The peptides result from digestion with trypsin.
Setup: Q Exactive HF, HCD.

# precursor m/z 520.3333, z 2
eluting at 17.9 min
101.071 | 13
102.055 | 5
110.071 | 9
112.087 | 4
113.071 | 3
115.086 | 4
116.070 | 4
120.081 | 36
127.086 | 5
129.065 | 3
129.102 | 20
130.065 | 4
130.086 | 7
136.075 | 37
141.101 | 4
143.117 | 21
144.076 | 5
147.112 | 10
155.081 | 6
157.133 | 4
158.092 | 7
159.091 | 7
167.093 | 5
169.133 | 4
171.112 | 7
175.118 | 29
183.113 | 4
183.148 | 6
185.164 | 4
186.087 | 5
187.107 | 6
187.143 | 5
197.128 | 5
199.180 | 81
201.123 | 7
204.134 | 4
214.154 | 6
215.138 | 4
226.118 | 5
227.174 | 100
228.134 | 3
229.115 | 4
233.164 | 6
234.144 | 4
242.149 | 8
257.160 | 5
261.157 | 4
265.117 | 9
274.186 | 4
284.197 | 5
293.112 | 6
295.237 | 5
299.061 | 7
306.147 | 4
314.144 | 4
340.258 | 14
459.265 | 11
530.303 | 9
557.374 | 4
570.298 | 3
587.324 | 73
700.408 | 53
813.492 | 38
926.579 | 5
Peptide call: ILILGAGGAVR (confidence 99%)
Modified residues: none
Chemical formula: C47H86N14O12
Share of listed intensity explained: 63%
Backbone bonds with an ion: 8 of 10
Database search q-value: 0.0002
Interpreted peaks:
101.071  internal-GA-CO
112.087  R-NH3 immonium
129.065  internal-GA
143.117  internal-LG-CO
158.092  y1-NH3
171.112  internal-LG
175.118  y1
186.087  internal-GAG
199.180  a2
227.174  b2
228.134  internal-GAV
242.149  internal-LGA
257.160  y2-NH3
274.186  y2
284.197  internal-ILG
340.258  b3
459.265  y5
530.303  y6
570.298  y7-NH3
587.324  y7
700.408  y8
813.492  y9
926.579  y10